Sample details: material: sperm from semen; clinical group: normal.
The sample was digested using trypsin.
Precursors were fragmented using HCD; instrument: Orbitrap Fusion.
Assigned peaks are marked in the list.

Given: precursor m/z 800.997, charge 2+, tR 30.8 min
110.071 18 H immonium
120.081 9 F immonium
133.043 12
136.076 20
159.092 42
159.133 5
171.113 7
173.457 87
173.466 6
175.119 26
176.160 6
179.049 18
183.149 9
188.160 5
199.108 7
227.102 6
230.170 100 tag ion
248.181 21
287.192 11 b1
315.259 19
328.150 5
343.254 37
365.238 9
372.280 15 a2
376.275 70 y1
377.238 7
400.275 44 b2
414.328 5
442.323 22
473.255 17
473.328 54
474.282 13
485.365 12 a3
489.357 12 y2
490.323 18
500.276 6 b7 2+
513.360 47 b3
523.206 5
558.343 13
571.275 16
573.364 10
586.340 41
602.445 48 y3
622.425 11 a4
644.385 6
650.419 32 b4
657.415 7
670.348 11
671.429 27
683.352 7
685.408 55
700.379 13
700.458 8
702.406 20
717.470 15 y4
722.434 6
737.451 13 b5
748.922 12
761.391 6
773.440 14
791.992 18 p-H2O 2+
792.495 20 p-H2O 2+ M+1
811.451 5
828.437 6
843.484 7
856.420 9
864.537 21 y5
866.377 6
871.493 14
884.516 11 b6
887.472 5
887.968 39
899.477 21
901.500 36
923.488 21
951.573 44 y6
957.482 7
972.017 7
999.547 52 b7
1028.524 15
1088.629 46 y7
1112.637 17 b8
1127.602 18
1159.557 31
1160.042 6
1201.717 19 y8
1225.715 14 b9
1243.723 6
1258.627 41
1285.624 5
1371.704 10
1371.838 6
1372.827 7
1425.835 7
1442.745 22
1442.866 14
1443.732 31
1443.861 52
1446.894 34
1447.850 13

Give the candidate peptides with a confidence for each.
(tmt)-GLLHSFDLLK(tmt)
How sure: very high
Further peaks fit a co-eluting peptide: (tmt)-LVMEAQPEWLR (2+), giving y1 = 175.119, b2 = 442.323, y3 = 474.282, b3 = 573.364, y5 = 700.379, b4 = 702.406, b5 = 773.440, y6 = 828.437, y7 = 899.477, b6 = 901.500, b8 = 1127.602, y9 = 1159.557, y10 = 1258.627